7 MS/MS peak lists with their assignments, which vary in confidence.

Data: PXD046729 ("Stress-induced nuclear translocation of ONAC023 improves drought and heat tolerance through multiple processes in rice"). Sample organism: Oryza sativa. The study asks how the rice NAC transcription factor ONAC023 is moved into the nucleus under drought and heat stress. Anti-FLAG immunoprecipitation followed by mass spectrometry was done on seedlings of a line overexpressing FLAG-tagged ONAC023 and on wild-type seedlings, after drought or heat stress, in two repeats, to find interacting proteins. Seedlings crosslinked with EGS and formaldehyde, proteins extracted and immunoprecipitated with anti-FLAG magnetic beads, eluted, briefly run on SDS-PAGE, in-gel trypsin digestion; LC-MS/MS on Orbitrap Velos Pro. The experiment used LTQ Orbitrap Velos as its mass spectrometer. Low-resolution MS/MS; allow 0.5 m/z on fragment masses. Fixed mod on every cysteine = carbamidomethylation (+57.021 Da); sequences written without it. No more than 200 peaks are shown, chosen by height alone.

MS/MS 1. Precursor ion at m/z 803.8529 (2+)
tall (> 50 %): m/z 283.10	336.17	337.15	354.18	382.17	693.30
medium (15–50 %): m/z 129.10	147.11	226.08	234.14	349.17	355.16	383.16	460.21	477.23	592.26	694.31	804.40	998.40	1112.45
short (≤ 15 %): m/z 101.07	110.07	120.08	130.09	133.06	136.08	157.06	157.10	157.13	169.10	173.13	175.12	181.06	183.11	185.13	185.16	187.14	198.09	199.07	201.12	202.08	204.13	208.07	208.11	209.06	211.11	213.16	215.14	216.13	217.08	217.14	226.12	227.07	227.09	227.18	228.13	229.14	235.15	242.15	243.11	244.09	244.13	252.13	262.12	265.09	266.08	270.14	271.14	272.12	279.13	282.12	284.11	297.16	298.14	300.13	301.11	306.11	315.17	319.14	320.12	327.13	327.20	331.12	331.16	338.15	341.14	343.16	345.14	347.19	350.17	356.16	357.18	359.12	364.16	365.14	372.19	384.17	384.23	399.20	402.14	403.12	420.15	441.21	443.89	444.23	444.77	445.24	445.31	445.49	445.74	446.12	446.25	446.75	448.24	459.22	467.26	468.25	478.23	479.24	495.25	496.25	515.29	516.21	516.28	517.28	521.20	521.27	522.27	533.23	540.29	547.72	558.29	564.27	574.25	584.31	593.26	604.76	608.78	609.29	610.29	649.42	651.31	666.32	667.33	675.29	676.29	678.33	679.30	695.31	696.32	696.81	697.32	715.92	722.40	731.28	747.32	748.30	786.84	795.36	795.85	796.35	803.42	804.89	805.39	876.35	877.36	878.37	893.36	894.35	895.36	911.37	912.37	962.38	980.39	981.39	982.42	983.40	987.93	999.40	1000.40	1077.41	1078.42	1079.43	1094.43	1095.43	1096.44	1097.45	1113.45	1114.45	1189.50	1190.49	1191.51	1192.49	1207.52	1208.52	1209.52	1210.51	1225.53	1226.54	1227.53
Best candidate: LRGALDQCESY(ph)SK
Certainty: highly likely, 90%
Alternative assignments: LRGALDQCES(ph)YSK [less likely, 5%]
Positional isomers that this scan does not fully resolve.
Monoisotopic mass: 1605.6858 Da
Explained intensity: 19%
Neutral mass: 1605.691 Da
Order not fixed by the main ion series: L1-R2, D6-C8
Labelled peaks under the best match: 129.10 is y1-H2O; 147.11 is y1; 216.13 is y2-H2O; 234.14 is y2; 270.14 is b2; 327.20 is b3; 459.22 is y3-H2O; 460.21 is y3-NH3; 477.23 is y3; 478.23 is y3 iso1; 564.27 is y4; 675.29 is y5-H2O; 693.30 is y5; 694.31 is y5 iso1; 1096.44 is y8; 1097.45 is y8 iso1; 1192.49 is y9-NH3; 1209.52 is y9; 1210.51 is y9 iso1

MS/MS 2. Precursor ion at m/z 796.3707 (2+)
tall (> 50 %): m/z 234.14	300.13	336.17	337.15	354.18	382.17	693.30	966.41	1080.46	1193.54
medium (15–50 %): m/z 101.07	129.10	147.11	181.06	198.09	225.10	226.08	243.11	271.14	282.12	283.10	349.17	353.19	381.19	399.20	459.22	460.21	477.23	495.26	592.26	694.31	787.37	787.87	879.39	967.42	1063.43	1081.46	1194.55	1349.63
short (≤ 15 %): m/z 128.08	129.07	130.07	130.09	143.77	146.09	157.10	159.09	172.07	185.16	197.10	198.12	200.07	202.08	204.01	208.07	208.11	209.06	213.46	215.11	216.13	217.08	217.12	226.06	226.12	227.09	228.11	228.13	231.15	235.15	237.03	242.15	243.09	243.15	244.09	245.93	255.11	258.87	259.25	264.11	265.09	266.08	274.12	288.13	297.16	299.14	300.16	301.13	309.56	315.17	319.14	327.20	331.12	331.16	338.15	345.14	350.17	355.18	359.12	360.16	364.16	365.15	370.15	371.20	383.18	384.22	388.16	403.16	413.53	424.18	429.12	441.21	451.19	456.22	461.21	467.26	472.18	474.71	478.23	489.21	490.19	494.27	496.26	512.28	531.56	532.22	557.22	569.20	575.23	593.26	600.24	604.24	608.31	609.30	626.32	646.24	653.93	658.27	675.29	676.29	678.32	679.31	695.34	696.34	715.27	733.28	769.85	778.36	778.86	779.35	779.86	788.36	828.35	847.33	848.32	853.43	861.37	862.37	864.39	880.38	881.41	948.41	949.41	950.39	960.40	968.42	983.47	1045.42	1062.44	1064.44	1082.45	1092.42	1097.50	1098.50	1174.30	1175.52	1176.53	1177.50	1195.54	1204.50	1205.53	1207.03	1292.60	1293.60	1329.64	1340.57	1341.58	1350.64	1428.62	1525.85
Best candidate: no reliable match
Neutral mass: 1590.727 Da

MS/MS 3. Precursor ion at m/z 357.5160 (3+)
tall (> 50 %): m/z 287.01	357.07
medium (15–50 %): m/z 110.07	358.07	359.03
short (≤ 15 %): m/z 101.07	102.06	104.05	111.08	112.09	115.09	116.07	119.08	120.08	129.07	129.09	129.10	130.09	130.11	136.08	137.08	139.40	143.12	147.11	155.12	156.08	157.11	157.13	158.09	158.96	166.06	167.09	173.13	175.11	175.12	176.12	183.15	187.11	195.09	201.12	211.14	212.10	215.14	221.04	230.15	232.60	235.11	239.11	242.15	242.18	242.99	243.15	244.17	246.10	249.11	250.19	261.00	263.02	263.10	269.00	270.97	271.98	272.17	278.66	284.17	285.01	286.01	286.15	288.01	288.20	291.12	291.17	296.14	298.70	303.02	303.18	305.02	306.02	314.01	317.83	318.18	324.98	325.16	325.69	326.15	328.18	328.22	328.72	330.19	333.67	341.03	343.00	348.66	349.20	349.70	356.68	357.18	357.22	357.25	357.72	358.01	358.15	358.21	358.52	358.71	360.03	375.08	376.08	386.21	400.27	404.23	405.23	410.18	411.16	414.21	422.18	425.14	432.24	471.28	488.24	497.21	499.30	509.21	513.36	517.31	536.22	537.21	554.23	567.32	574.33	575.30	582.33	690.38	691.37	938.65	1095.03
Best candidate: unidentified
Neutral mass: 1069.526 Da

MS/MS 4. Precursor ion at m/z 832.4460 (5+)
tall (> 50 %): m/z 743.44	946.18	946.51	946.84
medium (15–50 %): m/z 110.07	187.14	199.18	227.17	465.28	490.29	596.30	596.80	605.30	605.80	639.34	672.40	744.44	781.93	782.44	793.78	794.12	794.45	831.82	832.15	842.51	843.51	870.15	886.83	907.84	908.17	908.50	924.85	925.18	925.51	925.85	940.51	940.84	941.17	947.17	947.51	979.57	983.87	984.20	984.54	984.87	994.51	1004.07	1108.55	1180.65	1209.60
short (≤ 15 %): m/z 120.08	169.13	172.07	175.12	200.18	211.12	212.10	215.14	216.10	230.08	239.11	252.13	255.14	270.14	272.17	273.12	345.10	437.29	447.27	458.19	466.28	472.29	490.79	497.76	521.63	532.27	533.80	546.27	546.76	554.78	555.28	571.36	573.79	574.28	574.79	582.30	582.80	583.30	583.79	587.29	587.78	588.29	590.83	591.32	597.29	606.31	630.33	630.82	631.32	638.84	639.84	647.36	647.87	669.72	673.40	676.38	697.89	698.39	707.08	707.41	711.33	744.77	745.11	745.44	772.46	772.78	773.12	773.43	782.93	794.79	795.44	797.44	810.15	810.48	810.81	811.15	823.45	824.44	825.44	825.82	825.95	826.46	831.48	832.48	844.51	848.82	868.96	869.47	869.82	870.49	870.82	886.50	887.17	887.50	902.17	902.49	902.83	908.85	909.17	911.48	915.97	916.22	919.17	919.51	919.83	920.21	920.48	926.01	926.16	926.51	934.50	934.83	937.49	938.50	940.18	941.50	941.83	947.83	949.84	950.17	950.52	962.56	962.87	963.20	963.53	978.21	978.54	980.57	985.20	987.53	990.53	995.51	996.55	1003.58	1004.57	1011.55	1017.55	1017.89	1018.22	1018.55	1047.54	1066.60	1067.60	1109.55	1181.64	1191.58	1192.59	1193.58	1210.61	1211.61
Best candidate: not identified
Neutral mass: 4157.194 Da

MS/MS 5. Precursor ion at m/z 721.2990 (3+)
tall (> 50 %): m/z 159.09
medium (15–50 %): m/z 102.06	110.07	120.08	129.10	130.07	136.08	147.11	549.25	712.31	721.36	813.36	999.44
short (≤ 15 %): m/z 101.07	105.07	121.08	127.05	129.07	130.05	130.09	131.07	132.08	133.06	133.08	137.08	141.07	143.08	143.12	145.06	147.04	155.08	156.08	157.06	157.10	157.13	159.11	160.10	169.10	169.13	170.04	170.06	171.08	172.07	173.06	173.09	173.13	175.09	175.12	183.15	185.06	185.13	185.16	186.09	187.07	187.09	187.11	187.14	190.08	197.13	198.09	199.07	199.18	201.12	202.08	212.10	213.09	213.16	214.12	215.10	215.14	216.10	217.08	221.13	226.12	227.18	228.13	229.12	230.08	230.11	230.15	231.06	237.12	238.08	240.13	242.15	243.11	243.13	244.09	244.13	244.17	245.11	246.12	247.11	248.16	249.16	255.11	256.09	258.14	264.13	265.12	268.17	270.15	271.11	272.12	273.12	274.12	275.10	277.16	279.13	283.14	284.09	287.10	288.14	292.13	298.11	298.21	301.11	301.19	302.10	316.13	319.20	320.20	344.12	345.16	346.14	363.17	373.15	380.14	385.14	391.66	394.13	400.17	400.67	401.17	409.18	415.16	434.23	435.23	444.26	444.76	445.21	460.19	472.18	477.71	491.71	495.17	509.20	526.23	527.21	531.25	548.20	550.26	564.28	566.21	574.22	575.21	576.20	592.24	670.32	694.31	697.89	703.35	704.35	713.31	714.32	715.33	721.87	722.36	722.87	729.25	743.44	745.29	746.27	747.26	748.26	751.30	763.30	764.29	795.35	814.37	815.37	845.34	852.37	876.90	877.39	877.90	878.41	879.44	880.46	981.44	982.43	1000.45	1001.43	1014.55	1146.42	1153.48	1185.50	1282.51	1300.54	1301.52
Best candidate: no peptide assigned
Neutral mass: 2160.875 Da

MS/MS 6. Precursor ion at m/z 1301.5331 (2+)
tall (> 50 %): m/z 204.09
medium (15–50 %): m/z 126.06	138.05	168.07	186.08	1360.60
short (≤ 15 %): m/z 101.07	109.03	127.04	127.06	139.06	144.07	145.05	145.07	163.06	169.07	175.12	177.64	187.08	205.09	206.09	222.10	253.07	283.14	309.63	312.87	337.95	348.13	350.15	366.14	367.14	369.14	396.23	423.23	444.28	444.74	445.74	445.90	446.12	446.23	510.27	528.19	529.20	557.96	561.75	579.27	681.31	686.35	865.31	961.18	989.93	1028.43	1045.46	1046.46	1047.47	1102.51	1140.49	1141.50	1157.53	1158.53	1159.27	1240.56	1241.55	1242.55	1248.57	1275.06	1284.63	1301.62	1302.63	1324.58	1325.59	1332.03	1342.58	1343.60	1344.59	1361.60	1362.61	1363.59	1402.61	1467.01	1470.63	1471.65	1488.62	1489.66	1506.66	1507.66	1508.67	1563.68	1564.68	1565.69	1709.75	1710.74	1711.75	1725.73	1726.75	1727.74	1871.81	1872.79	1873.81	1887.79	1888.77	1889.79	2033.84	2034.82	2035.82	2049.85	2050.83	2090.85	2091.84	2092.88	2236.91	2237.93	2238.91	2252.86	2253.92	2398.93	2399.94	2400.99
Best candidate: none found
Neutral mass: 2601.052 Da

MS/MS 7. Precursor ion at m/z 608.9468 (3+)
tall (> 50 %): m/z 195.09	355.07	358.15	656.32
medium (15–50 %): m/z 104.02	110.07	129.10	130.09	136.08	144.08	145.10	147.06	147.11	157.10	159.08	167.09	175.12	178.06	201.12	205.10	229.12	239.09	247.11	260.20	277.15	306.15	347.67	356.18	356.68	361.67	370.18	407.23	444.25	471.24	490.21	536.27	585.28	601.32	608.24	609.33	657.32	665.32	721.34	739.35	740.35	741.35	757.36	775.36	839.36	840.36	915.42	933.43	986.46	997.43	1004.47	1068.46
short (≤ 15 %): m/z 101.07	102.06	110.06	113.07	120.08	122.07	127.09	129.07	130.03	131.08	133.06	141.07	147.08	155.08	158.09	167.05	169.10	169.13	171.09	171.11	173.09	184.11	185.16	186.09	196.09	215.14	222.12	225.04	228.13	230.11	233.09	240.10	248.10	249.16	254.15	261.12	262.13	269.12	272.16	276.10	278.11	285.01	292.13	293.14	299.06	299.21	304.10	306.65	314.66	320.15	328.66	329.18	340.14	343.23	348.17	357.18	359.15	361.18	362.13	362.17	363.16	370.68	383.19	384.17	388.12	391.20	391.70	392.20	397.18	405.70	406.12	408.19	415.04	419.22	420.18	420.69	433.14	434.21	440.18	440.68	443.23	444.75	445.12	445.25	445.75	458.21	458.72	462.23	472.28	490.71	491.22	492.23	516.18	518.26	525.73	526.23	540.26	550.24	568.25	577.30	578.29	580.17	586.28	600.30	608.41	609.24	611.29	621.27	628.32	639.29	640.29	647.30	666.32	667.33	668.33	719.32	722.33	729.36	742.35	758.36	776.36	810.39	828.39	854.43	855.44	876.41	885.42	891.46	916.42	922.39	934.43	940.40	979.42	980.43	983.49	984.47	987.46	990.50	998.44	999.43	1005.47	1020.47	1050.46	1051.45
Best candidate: LSS(ph)EY(ph)VAEEANLVLK
Certainty: highly likely, 85%
Alternative assignments: LS(ph)SEY(ph)VAEEANLVLK [less likely, 10%]
Positional isomers that this scan does not fully resolve.
Monoisotopic mass: 1823.7995 Da
Explained intensity: 12%
Neutral mass: 1823.819 Da
Order not fixed by the main ion series: L1-S2, S3-E4, Y5-V6, E8-V13
Labelled peaks under the best match: 129.10 is y1-H2O; 147.11 is y1; 173.09 is a2; 201.12 is b2; 260.20 is y2; 340.14 is a3; 458.21 is y8^2; 471.24 is b8-H3PO4^2; 628.32 is b11-H3PO4^2; 665.32 is y11^2; 839.36 is b6; 840.36 is b6 iso1; 915.42 is y8; 916.42 is y8 iso1; 986.46 is y9; 987.46 is y9 iso1